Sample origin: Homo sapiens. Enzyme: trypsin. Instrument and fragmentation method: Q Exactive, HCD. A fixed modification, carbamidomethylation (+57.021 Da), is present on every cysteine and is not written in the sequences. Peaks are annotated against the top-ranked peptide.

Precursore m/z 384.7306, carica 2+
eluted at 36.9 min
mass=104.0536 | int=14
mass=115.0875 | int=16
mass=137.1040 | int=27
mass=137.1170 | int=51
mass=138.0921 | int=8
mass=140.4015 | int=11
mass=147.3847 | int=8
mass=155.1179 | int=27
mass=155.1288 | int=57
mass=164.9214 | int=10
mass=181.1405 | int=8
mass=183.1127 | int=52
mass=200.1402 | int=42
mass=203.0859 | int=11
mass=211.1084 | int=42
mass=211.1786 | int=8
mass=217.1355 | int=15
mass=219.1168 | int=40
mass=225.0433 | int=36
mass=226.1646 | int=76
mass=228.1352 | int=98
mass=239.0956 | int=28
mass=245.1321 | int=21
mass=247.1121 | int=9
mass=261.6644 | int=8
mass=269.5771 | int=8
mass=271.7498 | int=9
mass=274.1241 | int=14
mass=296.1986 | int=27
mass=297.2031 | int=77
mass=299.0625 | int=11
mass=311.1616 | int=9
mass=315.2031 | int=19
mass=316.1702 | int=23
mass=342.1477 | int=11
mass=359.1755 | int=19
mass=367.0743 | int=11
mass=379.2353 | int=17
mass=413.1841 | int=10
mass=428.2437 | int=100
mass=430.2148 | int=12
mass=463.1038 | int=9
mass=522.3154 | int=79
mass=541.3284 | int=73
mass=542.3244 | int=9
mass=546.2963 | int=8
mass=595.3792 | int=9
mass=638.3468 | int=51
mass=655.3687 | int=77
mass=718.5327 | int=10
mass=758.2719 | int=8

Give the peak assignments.
155.13 = y1 +K[+8.0142] | 226.16 = y2 +A | 297.20 = y3 +A | 428.24 = y4 +M | 541.33 = y5 +I | 655.37 = y6 +N | 228.14 = b2 +LN | 137.12 = y1-H2O | 638.35 = y6-NH3 | 211.11 = b2-NH3 | 200.14 = a2 | 203.09 = internal-MA | 245.13 = internal-IM | 274.12 = internal-MAA | 316.17 = internal-IMA | 359.18 = internal-NIM | 430.21 = internal-NIMA | 104.05 = imm M

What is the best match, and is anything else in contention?
LNIMAAK[+8.0142] 99%

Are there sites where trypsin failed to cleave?
It has none.